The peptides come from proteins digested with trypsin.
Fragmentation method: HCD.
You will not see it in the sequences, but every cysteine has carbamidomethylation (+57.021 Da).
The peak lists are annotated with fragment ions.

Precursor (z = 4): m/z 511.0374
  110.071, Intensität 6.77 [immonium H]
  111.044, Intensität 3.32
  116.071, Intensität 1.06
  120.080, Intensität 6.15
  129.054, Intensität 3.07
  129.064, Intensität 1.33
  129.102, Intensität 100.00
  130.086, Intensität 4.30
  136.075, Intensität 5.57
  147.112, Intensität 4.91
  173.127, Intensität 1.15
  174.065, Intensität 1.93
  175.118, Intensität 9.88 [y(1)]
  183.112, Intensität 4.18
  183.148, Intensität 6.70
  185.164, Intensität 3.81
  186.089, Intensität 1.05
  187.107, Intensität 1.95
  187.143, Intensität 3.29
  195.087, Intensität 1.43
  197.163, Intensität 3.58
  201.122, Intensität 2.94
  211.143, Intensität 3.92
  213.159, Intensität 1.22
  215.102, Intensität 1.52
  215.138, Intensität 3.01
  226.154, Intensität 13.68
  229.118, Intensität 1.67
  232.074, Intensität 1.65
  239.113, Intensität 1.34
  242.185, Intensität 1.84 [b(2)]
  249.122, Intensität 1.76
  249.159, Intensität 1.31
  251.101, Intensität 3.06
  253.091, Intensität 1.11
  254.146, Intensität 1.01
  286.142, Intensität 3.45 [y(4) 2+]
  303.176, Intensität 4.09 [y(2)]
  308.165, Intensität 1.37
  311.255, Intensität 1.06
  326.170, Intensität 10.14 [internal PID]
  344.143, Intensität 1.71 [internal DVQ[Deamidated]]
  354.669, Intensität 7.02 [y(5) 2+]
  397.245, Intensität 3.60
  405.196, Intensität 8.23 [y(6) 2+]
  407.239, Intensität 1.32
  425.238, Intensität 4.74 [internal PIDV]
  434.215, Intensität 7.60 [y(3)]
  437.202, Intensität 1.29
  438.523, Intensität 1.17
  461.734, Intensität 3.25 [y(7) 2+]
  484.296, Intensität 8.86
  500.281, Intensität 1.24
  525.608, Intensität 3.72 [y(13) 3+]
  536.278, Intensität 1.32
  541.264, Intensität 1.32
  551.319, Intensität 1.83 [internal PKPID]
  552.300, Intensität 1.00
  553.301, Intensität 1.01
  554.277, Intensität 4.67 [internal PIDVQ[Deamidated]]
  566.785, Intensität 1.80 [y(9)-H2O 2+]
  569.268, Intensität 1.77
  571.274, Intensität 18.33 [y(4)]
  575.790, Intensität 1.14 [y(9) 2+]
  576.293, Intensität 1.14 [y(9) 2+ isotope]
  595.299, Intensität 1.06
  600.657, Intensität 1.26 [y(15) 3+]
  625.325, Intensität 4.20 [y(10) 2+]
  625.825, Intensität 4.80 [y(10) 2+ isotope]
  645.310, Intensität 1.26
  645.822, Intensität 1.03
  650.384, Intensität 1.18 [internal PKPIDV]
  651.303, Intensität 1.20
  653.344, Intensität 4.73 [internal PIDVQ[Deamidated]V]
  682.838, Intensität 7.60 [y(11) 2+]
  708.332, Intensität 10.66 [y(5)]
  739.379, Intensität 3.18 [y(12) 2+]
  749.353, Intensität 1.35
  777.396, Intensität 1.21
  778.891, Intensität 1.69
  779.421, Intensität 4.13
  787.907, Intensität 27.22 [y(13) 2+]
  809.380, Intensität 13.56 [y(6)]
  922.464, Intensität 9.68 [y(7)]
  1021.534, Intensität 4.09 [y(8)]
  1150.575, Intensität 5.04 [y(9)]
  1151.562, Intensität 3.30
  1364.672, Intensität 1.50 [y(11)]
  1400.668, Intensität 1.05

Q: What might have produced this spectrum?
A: LKPKPIDVQ[Deamidated]VITHHMQR 99%

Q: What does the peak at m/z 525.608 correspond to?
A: For m/z 525.608, the assignment is y(13) 3+: the last 13 residues (PIDVQVITHHMQR), charge 3+.

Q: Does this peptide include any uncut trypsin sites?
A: No.

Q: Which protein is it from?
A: Actin-related protein 3 (ACTR3, P61158), residues 358 to 374.